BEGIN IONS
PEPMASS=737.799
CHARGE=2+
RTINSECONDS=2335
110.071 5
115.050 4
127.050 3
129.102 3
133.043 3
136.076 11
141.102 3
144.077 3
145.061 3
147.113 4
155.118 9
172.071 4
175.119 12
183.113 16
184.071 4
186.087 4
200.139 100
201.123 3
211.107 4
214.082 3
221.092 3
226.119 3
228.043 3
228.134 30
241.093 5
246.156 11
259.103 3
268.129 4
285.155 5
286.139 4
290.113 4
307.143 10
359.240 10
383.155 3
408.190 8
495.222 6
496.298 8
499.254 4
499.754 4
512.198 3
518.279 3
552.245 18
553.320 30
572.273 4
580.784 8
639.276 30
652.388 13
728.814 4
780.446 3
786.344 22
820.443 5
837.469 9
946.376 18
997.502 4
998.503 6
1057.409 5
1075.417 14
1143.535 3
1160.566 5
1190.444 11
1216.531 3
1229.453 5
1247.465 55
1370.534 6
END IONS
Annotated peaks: 147.113 is y1 | 307.143 is y2 | 408.190 is y3 | 495.222 is y4 | 552.245 is y5 | 639.276 is y6 | 786.344 is y7 | 946.376 is y8 | 1075.417 is y9 | 1190.444 is y10 | 1247.465 is y11 | 228.134 is b2 | 285.155 is b3 | 129.102 is y1-H2O | 290.113 is y2-NH3 | 1057.409 is y9-H2O | 1229.453 is y11-H2O | 211.107 is b2-NH3 | 268.129 is b3-NH3 | 383.155 is b4-NH3 | 512.198 is b5-NH3 | 200.139 is a2 | 127.050 is int. SG-H2O | 145.061 is int. SG | 286.139 is int. LGD | 133.043 is imm(C(cam))
First choice: NLGDEC[Carbamidomethyl]FSGSTC[Carbamidomethyl]K - firm, 99%
Elemental formula: C58H91N17O24S2
Intensity explained: 61%
Bonds covered: 11 of 12
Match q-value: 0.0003

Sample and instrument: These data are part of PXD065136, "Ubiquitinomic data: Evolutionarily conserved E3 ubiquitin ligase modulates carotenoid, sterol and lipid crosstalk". The sample material stems from Phaffia rhodozyma. Sample conditions: strain: CBS 6938; material: cells; time: 12 h culture; extract: K-ε-GG ubiquitin remnant peptide enrichment. Digestion enzyme: trypsin. Acquisition details: instrument Q Exactive HF-X, fragmentation HCD.